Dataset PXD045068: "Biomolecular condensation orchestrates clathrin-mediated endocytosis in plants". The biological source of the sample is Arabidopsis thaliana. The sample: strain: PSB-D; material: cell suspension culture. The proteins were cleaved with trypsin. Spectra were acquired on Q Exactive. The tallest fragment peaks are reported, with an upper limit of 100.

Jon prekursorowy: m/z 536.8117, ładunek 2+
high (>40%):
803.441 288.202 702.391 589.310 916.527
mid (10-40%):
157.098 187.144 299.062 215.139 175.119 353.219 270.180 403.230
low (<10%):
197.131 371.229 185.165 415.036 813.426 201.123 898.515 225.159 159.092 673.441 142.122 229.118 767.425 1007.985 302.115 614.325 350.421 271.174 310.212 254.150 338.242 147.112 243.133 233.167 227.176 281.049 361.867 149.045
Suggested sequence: GVLTLWDLR [confident, 99%]
Modifications: none
Theoretical neutral mass: 1071.6077 Da
Error: +1.1 ppm
Cleavages seen: 7 of 8
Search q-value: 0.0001
Measured neutral mass: 1071.609 Da
Order not shown by the fragments: G1-V2
Ions assigned: y6 = 803.441; y2 = 288.202; y5 = 702.391; y4 = 589.310; y7 = 916.527; b2 = 157.098; internal LT-CO = 187.144; internal LT = 215.139; y1 = 175.119; b4-H2O = 353.219; b3 = 270.180; y3 = 403.230; internal LT-H2O = 197.131; b4 = 371.229; internal DL-CO = 201.123; b8 = 898.515; imm. W = 159.092; internal DL = 229.118; internal WD = 302.115; y2-NH3 = 271.174